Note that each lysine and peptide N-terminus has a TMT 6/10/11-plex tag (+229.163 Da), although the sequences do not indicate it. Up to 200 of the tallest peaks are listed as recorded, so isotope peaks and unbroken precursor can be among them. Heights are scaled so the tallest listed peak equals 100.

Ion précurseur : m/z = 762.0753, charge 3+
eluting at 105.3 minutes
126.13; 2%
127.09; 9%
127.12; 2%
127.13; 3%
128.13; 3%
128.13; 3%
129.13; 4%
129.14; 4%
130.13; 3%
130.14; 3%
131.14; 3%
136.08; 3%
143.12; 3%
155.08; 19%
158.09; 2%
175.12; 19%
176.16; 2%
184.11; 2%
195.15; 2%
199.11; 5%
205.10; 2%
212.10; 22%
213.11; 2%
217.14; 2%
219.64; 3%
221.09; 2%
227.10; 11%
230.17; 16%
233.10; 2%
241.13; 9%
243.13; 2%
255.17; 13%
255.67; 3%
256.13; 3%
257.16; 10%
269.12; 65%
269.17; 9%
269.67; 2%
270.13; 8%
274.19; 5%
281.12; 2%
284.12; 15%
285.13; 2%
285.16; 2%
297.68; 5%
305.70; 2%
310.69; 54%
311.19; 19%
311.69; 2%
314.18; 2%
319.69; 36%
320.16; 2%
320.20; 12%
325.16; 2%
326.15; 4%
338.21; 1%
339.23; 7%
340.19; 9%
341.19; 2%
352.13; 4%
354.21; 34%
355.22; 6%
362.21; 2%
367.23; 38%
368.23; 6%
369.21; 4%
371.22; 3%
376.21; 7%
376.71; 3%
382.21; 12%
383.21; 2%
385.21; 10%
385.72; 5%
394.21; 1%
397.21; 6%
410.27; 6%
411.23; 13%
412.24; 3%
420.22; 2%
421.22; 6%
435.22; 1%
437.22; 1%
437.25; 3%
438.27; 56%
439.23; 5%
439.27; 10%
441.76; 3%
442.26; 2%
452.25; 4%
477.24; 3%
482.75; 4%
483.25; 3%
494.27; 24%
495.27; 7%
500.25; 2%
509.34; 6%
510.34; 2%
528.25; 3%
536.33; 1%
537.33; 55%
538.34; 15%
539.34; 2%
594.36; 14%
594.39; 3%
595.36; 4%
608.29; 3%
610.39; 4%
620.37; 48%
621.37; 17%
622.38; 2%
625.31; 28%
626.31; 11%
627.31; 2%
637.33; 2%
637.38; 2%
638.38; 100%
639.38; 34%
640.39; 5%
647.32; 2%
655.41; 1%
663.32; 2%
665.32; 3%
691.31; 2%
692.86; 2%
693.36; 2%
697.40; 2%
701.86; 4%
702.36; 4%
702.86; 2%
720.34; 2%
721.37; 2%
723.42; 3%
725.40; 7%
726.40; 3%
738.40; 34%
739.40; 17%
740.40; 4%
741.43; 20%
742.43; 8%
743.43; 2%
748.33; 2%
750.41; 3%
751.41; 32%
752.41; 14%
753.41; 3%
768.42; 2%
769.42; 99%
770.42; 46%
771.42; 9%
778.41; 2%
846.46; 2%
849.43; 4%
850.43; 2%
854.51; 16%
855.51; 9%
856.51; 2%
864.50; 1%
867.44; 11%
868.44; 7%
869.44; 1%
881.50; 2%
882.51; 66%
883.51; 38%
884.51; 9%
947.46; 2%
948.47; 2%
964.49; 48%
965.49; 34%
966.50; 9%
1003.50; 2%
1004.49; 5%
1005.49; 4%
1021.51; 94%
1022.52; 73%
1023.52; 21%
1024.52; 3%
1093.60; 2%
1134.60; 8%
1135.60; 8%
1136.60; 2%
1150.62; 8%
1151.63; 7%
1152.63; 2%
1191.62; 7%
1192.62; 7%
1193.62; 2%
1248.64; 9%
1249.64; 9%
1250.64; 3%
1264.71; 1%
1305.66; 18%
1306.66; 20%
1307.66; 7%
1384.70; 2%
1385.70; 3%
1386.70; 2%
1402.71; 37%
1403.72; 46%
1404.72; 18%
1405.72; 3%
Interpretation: HAVTMLPGGGIGPELMGYVR
Match confidence: 0.99
Formula: C99[13C]4H167N26[15N]O27S2; Precursor error: -1.3 ppm; Share of listed intensity explained: 91%; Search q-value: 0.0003; Source protein: Isocitrate dehydrogenase (NAD(+)) 3 non-catalytic subunit gamma, isoform A (Idh3g, Q8MT18); Position in protein: 58-77; Species: Drosophila melanogaster; Residues the ladder does not order: none
Explained peaks: [(126.13, "reporter"), (127.09, "internal PG-CO"), (127.12, "reporter"), (127.13, "reporter"), (128.13, "reporter"), (128.13, "reporter"), (129.13, "reporter"), (129.14, "reporter"), (130.13, "reporter"), (130.14, "reporter"), (131.14, "reporter"), (136.08, "Imm-Y"), (155.08, "internal PG"), (158.09, "y1-NH3"), (175.12, "y1"), (199.11, "internal PE-CO"), (205.10, "internal TM-CO"), (212.10, "internal PGG"), (213.11, "internal PGG isotope"), (219.64, "b2++"), (221.09, "internal GY"), (227.10, "internal PE"), (230.17, "intact tag"), (233.10, "internal TM"), (243.13, "internal EL"), (257.16, "y2-NH3"), (269.12, "internal PGGG"), (269.17, "b3++"), (269.67, "b3++ isotope"), (270.13, "internal PGGG isotope"), (274.19, "y2"), (284.12, "internal GPE"), (285.13, "internal GPE isotope"), (285.16, "internal GGGI"), (310.69, "b4-H2O++"), (311.19, "b4-H2O++ isotope"), (311.69, "b4-H2O++ 2nd isotope"), (319.69, "b4++"), (320.16, "internal GYV"), (320.20, "b4++ isotope"), (339.23, "a1"), (340.19, "internal PEL"), (341.19, "internal PEL isotope"), (352.13, "internal MGY"), (367.23, "b1"), (368.23, "b1 isotope"), (376.21, "b5-H2O++"), (376.71, "b5-H2O++ isotope"), (382.21, "internal PGGGI"), (383.21, "internal PGGGI isotope"), (385.21, "b5++"), (385.72, "b5++ isotope"), (397.21, "internal IGPE"), (410.27, "a2"), (420.22, "y3-NH3"), (437.25, "y3"), (438.27, "b2"), (439.23, "internal PGGGIG"), (439.27, "b2 isotope"), (441.76, "b6++"), (442.26, "b6++ isotope"), (477.24, "y4-NH3"), (482.75, "y8++"), (483.25, "y8++ isotope"), (494.27, "y4"), (495.27, "y4 isotope"), (509.34, "a3"), (510.34, "a3 isotope"), (528.25, "internal PELMG"), (537.33, "b3"), (538.34, "b3 isotope"), (539.34, "b3 2nd isotope"), (608.29, "y5-NH3"), (610.39, "a4"), (620.37, "b4-H2O"), (621.37, "b4-H2O isotope"), (622.38, "b4-H2O 2nd isotope"), (625.31, "y5"), (626.31, "y5 isotope"), (627.31, "y5 2nd isotope"), (638.38, "b4"), (639.38, "b4 isotope"), (640.39, "b4 2nd isotope"), (691.31, "internal PELMGY"), (692.86, "y14-H2O++"), (693.36, "y14-H2O++ isotope"), (701.86, "y14++"), (702.36, "y14++ isotope"), (702.86, "y14++ 2nd isotope"), (721.37, "y6-NH3"), (738.40, "y6"), (739.40, "y6 isotope"), (740.40, "y6 2nd isotope"), (741.43, "a5"), (742.43, "a5 isotope"), (743.43, "a5 2nd isotope"), (751.41, "b5-H2O"), (752.41, "b5-H2O isotope"), (753.41, "b5-H2O 2nd isotope"), (769.42, "b5"), (770.42, "b5 isotope"), (771.42, "b5 2nd isotope"), (849.43, "y7-H2O"), (850.43, "y7-H2O isotope"), (854.51, "a6"), (855.51, "a6 isotope"), (856.51, "a6 2nd isotope"), (864.50, "b6-H2O"), (867.44, "y7"), (868.44, "y7 isotope"), (869.44, "y7 2nd isotope"), (882.51, "b6"), (883.51, "b6 isotope"), (884.51, "b6 2nd isotope"), (947.46, "y8-NH3"), (948.47, "y8-NH3 isotope"), (964.49, "y8"), (965.49, "y8 isotope"), (966.50, "y8 2nd isotope"), (1003.50, "y9-H2O"), (1004.49, "y9-NH3"), (1005.49, "y9-NH3 isotope"), (1021.51, "y9"), (1022.52, "y9 isotope"), (1023.52, "y9 2nd isotope"), (1024.52, "y9 3rd isotope"), (1093.60, "b9"), (1134.60, "y10"), (1135.60, "y10 isotope"), (1136.60, "y10 2nd isotope"), (1150.62, "b10"), (1151.63, "b10 isotope"), (1152.63, "b10 2nd isotope"), (1191.62, "y11"), (1192.62, "y11 isotope"), (1193.62, "y11 2nd isotope"), (1248.64, "y12"), (1249.64, "y12 isotope"), (1250.64, "y12 2nd isotope"), (1305.66, "y13"), (1306.66, "y13 isotope"), (1307.66, "y13 2nd isotope"), (1384.70, "y14-H2O"), (1402.71, "y14"), (1403.72, "y14 isotope"), (1404.72, "y14 2nd isotope"), (1405.72, "y14 3rd isotope")]

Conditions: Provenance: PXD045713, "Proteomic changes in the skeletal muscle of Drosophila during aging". Organism of origin: Drosophila melanogaster. Recorded for this sample: run type: fraction series; strain: w1118; material: thorax (skeletal muscle), male; mixed conditions: age 1 week and 8 weeks; fraction: 4. The proteins underwent trypsin digestion. Which instrument and fragmentation? Orbitrap Fusion and HCD.